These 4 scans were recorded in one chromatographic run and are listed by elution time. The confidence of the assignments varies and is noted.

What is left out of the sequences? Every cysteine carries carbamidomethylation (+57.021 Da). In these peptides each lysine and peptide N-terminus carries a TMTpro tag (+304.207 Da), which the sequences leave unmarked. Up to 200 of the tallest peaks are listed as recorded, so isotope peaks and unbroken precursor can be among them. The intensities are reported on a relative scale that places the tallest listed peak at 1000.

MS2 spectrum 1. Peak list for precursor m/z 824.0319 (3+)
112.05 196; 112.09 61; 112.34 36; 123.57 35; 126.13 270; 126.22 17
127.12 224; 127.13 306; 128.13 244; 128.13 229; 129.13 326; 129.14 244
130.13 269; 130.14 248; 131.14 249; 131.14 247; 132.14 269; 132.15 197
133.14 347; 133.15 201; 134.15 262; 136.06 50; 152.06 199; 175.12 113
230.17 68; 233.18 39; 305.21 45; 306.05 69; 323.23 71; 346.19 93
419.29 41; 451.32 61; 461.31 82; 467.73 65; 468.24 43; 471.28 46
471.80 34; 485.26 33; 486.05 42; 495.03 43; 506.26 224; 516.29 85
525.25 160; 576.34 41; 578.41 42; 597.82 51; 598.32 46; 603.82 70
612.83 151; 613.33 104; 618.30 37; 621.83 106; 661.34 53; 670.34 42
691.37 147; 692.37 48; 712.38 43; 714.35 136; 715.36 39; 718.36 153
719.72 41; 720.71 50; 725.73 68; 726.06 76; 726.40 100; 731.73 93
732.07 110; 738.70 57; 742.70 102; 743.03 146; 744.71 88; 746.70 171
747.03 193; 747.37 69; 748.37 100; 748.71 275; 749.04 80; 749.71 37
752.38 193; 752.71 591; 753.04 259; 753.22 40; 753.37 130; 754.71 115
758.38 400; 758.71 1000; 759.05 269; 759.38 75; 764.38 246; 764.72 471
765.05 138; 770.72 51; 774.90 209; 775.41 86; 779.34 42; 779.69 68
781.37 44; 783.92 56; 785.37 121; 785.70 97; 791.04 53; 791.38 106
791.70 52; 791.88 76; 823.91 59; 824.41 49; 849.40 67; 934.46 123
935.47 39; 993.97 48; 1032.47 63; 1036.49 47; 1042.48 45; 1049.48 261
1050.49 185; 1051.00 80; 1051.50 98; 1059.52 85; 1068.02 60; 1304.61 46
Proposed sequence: RDDQDDVSS(ph)VRS(ph)EGGNIR isolated at M+1
Probability: 70%
Alternatives: RDDQDDVS(ph)SVRS(ph)EGGNIR isolated at M+1, 20%
Protein match: La-related protein 1B (LARP1B, Q659C4)
Interpreted peaks for the first candidate: y1 (175.12), y5 (516.29), b1 (461.31), b2 (576.34), b3 (691.37), b3^2 (346.19), b5 (934.46), b5^2 (467.73), b6 (1049.48), b6^2 (525.25), b8^2 (618.30), y7-H3PO4 (714.35), y9-H3PO4^2 (485.26), b9-H3PO4 (1304.61), precursor-H3PO4^3 (791.04), immonium R-NH3 (112.09), cleaved tag (305.21), reporter ion (126.13), reporter ion (127.12), reporter ion (127.13), reporter ion (128.13), reporter ion (128.13), reporter ion (129.13), reporter ion (129.14), reporter ion (130.13), reporter ion (130.14), reporter ion (131.14), reporter ion (131.14), reporter ion (132.14), reporter ion (132.15), reporter ion (133.14), reporter ion (133.15), reporter ion (134.15), b5^2 isotope (468.24), b3 isotope (692.37), y7-H3PO4 isotope (715.36), precursor-H3PO4^3 isotope (791.38), b5 isotope (935.47), b6 isotope (1050.49), b6 2nd isotope (1051.50)

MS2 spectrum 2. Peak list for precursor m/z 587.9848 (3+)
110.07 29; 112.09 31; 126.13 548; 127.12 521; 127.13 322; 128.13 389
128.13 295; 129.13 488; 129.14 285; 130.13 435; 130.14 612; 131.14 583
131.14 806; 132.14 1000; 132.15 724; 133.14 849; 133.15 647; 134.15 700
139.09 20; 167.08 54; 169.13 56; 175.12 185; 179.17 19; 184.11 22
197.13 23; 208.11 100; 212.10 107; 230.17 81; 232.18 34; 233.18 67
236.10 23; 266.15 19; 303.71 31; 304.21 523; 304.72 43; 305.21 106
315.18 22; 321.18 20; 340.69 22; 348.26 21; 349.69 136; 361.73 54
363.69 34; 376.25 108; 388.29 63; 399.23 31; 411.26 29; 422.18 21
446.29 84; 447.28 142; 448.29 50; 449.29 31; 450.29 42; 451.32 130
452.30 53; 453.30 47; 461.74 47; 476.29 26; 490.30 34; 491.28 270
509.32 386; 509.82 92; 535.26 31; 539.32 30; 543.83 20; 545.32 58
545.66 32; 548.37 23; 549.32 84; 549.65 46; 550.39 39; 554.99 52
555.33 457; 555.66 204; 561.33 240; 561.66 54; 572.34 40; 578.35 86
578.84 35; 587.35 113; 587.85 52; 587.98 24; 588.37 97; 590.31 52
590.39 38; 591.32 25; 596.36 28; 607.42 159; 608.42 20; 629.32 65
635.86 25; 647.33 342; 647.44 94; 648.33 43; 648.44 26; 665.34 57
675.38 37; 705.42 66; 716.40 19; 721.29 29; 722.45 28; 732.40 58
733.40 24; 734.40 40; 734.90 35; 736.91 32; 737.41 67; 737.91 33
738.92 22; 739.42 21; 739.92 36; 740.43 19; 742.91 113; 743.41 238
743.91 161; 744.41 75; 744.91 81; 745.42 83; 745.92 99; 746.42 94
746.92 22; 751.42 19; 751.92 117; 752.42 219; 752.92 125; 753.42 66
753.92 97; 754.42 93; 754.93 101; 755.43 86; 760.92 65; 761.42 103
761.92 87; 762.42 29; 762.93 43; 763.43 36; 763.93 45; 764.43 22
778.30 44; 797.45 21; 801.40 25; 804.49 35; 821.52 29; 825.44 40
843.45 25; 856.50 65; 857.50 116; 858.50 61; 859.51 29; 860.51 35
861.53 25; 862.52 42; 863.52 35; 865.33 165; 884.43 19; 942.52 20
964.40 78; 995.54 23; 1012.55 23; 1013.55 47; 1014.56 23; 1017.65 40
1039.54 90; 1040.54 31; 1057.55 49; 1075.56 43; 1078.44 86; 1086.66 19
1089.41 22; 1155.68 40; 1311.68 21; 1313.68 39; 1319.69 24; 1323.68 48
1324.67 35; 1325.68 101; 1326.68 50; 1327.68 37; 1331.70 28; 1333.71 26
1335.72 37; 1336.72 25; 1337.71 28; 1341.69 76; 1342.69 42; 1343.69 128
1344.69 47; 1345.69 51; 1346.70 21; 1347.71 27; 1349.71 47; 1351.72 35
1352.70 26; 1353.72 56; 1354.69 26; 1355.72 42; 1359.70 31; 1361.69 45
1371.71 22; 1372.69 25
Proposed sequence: ADSS(ph)PVVDKR
Probability: 85%
Alternatives: ADS(ph)SPVVDKR, 10%
Backbone bonds with an ion: 7 of 9
Protein match: Kinectin (KTN1, Q86UP2)
Interpreted peaks for the first candidate: y1 (175.12), y2 (607.42), y2^2 (304.21), y3 (722.45), y3^2 (361.73), y4 (821.52), y4^2 (411.26), y6^2 (509.32), b1 (376.25), b2 (491.28), y2-NH3 (590.39), y3-NH3 (705.42), y4-NH3 (804.49), y7-H3PO4 (1086.66), y7-H3PO4^2 (543.83), b4-H3PO4 (647.33), b6-H3PO4 (843.45), b7-H3PO4 (942.52), b8-H3PO4 (1057.55), a1 (348.26), precursor-H3PO4^3 (555.33), precursor^3 (587.98), immonium R-NH3 (112.09), cleaved tag (305.21), reporter ion (126.13), reporter ion (127.12), reporter ion (127.13), reporter ion (128.13), reporter ion (128.13), reporter ion (129.13), reporter ion (129.14), reporter ion (130.13), reporter ion (130.14), reporter ion (131.14), reporter ion (131.14), reporter ion (132.14), reporter ion (132.15), reporter ion (133.14), reporter ion (133.15), reporter ion (134.15), y2^2 isotope (304.72), y6^2 isotope (509.82), precursor-H3PO4^3 isotope (555.66), y2 isotope (608.42), b4-H3PO4 isotope (648.33)

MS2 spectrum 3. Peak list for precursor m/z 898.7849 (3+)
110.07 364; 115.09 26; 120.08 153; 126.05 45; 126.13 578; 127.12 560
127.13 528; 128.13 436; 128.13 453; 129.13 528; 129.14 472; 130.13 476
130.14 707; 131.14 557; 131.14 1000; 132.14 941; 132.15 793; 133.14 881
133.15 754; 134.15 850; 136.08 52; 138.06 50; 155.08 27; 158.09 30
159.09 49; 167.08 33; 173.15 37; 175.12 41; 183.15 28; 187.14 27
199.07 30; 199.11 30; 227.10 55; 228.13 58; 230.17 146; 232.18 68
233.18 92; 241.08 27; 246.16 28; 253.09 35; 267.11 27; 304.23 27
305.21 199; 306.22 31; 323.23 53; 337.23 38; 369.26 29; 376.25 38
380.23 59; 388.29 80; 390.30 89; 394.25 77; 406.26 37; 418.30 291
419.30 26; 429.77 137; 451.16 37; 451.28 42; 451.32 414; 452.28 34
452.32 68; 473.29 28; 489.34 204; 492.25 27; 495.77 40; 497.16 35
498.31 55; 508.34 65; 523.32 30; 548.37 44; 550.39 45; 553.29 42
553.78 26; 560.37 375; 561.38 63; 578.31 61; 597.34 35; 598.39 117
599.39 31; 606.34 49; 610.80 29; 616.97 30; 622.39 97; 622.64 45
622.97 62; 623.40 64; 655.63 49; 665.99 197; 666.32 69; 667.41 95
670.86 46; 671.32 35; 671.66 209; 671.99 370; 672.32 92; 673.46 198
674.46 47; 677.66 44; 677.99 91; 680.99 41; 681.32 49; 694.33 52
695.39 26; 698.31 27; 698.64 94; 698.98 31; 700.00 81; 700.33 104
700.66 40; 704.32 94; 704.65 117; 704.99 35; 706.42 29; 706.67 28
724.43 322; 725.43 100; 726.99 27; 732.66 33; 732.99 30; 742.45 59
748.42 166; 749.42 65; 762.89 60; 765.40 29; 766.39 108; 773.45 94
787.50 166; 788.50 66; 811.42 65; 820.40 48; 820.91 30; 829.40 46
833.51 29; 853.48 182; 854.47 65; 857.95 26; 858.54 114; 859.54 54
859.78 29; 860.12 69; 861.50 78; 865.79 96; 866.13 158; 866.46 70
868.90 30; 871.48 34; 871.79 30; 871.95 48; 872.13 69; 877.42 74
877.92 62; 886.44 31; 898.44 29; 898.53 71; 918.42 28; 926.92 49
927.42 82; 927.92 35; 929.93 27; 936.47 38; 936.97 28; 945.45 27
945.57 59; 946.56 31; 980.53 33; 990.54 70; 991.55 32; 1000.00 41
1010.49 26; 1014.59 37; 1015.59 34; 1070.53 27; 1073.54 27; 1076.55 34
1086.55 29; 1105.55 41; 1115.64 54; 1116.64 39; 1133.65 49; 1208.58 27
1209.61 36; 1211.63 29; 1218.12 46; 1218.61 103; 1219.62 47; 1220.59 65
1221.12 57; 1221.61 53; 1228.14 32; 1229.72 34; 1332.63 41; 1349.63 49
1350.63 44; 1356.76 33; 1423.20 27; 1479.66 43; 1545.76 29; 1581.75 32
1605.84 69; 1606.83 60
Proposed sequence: IAALNASSTIEDDHEGS(ph)FK isolated at M+1
Probability: 99%
Alternatives: none
Backbone bonds with an ion: 13 of 18
Protein match: Calcineurin-binding protein cabin-1 (CABIN1, Q9Y6J0)
Interpreted peaks: y1 (451.32), y2 (598.39), b1 (418.30), b2 (489.34), b3 (560.37), b4 (673.46), b5 (787.50), b6 (858.54), b7 (945.57), b9 (1133.65), b13 (1605.84), b14^2 (871.95), b15^2 (936.47), y3-H3PO4 (667.41), y4-H3PO4 (724.43), y5-H3PO4 (853.48), y6-H3PO4 (990.54), y6-H3PO4^2 (495.77), y7-H3PO4 (1105.55), y7-H3PO4^2 (553.29), y8-H3PO4 (1220.59), y8-H3PO4^2 (610.80), y9-H3PO4 (1349.63), b8-H2O (1014.59), b9-H2O (1115.64), a1 (390.30), precursor-H3PO4^3 (865.79), int(LN) (228.13), int(DH) (253.09), int(HE) (267.11), int(EDDH) (497.16), immonium H (110.07), immonium F (120.08), cleaved tag (305.21), reporter ion (126.13), reporter ion (127.12), reporter ion (127.13), reporter ion (128.13), reporter ion (128.13), reporter ion (129.13), reporter ion (129.14), reporter ion (130.13), reporter ion (130.14), reporter ion (131.14), reporter ion (131.14), reporter ion (132.14), reporter ion (132.15), reporter ion (133.14), reporter ion (133.15), reporter ion (134.15), cleaved tag isotope (306.22), b1 isotope (419.30), y1 isotope (452.32), y7-H3PO4^2 isotope (553.78), b3 isotope (561.38), y2 isotope (599.39), b4 isotope (674.46), y4-H3PO4 isotope (725.43), b5 isotope (788.50), b6 isotope (859.54), precursor-H3PO4^3 isotope (866.13), precursor-H3PO4^3 2nd isotope (866.46), b15^2 isotope (936.97), y6-H3PO4 isotope (991.55), b8-H2O isotope (1015.59), b9-H2O isotope (1116.64), y9-H3PO4 isotope (1350.63), b13 isotope (1606.83)

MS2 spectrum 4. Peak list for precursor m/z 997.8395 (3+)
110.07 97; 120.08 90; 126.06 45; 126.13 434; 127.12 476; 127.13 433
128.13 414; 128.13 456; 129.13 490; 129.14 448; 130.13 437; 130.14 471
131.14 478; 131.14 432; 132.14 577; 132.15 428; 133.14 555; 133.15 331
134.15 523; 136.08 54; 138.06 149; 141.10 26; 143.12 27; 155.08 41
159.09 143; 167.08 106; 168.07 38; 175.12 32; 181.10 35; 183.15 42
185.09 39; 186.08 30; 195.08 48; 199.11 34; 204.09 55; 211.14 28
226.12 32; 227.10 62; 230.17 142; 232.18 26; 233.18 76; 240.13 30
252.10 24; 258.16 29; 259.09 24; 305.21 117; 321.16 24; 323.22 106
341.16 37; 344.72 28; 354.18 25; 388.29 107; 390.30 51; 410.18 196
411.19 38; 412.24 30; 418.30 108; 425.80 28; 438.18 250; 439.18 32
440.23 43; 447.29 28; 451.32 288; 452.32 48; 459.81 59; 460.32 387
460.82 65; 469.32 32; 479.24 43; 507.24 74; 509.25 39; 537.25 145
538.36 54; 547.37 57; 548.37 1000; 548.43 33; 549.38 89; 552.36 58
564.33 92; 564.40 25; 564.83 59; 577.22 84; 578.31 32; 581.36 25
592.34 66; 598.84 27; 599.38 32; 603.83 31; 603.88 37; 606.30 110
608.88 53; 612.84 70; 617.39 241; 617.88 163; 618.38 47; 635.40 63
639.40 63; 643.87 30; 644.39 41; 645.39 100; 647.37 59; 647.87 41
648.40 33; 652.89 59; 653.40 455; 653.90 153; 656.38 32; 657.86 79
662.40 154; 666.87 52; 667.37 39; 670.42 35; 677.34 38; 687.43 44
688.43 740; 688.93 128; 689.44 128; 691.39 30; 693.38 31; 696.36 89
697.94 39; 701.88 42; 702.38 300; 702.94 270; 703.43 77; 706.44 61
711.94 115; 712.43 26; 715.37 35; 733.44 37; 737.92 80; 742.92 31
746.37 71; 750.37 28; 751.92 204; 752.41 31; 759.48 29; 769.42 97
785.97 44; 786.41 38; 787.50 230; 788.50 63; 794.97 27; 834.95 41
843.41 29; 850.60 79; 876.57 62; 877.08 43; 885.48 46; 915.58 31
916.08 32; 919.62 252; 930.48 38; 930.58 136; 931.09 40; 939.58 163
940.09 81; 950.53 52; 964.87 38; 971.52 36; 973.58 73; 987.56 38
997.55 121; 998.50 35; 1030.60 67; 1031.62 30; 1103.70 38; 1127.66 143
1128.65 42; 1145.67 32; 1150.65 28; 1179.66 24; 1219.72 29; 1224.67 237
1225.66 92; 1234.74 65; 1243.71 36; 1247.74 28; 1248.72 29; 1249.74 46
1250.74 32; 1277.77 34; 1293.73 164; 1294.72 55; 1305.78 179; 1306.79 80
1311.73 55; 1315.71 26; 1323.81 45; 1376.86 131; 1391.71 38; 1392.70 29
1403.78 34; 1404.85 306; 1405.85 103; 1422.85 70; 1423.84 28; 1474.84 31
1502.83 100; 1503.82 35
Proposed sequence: LKS(ph)PSMAVPS(ph)PGWVAS(ph)PK
Probability: 99%
Alternatives: none
Backbone bonds with an ion: 10 of 17
Protein match: B-cell CLL/lymphoma 9-like protein (BCL9L, Q86UU0)
Interpreted peaks: y1 (451.32), y2 (548.37), y3 (715.37), y4 (786.41), y5 (885.48), b1 (418.30), b2 (850.60), b2^2 (425.80), b6^2 (666.87), b7^2 (702.38), b8 (1502.83), b8^2 (751.92), y3-H3PO4 (617.39), y4-H3PO4 (688.43), y4-H3PO4^2 (344.72), y5-H3PO4 (787.50), y6-H3PO4 (973.58), y7-H3PO4 (1030.60), y8-H3PO4 (1127.66), y8-H3PO4^2 (564.33), y10-H3PO4 (1391.71), y10-H3PO4^2 (696.36), b3-H3PO4 (919.62), b3-H3PO4^2 (460.32), b5-H3PO4 (1103.70), b5-H3PO4^2 (552.36), b5-H2O^2 (592.34), b6-H3PO4 (1234.74), b6-NH3 (1315.71), b6-H3PO4^2 (617.88), b6-H2O^2 (657.86), b7-H3PO4 (1305.78), b7-H3PO4^2 (653.40), b7-H2O^2 (693.38), b8-H3PO4 (1404.85), b8-H3PO4^2 (702.94), b8-H2O^2 (742.92), b10-H3PO4^2 (834.95), a1 (390.30), a8 (1474.84), int(PG) (155.08), int(PS-H2O) (167.08), int(PS) (185.09), int(PGW) (341.16), int(PGWV) (440.23), immonium W (159.09), cleaved tag (305.21), reporter ion (126.13), reporter ion (127.12), reporter ion (127.13), reporter ion (128.13), reporter ion (128.13), reporter ion (129.13), reporter ion (129.14), reporter ion (130.13), reporter ion (130.14), reporter ion (131.14), reporter ion (131.14), reporter ion (132.14), reporter ion (132.15), reporter ion (133.14), reporter ion (133.15), reporter ion (134.15), y1 isotope (452.32), b3-H3PO4^2 isotope (460.82), y2 isotope (549.38), y8-H3PO4^2 isotope (564.83), b6-H3PO4^2 isotope (618.38), b7-H3PO4^2 isotope (653.90), b6^2 isotope (667.37), y4-H3PO4 isotope (689.44), b8-H3PO4^2 isotope (703.43), b8^2 isotope (752.41), y5-H3PO4 isotope (788.50), y7-H3PO4 isotope (1031.62), y8-H3PO4 isotope (1128.65), b7-H3PO4 isotope (1306.79), y10-H3PO4 isotope (1392.70), b8-H3PO4 isotope (1405.85), b8 isotope (1503.82)

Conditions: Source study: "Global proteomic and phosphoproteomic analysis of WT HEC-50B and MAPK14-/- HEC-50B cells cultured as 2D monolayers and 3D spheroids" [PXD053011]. Sample from Homo sapiens. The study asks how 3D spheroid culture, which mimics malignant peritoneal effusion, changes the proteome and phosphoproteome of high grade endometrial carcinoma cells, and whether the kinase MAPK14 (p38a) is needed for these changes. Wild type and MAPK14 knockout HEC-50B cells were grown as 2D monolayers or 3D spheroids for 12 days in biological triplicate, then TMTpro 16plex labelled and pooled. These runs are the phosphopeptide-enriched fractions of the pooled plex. Conditions of this sample: strain: HEC-50B; material: cells; time: 12 days culture; extract: phosphopeptides (Fe-NTA enrichment); mixed conditions: wild type and MAPK14 knockout, 2D monolayer and 3D spheroid; fraction: 1. The proteins had been digested by trypsin. Fragment spectra were generated by HCD and measured on Orbitrap Exploris 480.